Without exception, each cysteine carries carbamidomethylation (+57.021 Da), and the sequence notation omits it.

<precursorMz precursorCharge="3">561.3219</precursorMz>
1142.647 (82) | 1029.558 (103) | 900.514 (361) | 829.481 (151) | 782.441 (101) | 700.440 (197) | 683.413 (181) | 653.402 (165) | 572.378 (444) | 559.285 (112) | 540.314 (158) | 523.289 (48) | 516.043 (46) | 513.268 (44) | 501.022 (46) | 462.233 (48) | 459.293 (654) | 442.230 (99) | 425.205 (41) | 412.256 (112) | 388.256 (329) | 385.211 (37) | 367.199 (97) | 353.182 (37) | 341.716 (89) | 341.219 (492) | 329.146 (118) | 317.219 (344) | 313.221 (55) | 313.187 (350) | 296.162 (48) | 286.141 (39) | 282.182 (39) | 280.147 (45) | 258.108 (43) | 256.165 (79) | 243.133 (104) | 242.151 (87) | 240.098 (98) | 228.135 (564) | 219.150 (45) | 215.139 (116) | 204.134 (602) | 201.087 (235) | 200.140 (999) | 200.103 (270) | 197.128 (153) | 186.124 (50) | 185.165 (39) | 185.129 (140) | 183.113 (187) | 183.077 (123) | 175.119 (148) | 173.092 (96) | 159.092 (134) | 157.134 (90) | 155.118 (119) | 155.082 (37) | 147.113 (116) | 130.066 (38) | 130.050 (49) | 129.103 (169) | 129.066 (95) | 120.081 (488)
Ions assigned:
ion	m/z
y1	147.113
y2	204.134
y3	317.219
y4	388.256
y5	459.293
y6	572.378
y7	700.440
y8	829.481
y9	900.514
y10	1029.558
y11	1142.647
b2	228.135
b3	341.219
b4	412.256
b5	540.314
b6	653.402
b7	782.441
y1-H2O	129.103
y2-H2O	186.124
y7-NH3	683.413
b5-NH3	523.289
a2	200.140
a3	313.221
int(IA-CO)	157.134
int(EA-CO)	173.092
int(EA-H2O)	183.077
int(IA)	185.129
int(AQ)	200.103
int(EA)	201.087
int(LE-CO)	215.139
int(EQ-H2O)	240.098
int(QL)	242.151
int(LE)	243.133
int(IAA)	256.165
int(EQ)	258.108
int(IAQ)	313.187
int(AEQ)	329.146
int(AQLE)	442.230
Best candidate: NLIAQLEAEQIAALGK
Estimated probability: 99%
Other candidates: nothing close
Precursor error: +1.7 ppm
Protein match: Large ribosomal subunit protein bL19 (rplS, A1B8V6)
Location: 2-17
Species: Paracoccus denitrificans
Precursor neutral mass: 1680.944 Da

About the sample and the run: Sample organism: Paracoccus denitrificans PD1222. Proteins were cut into peptides with trypsin. For these measurements the instrument was Q Exactive.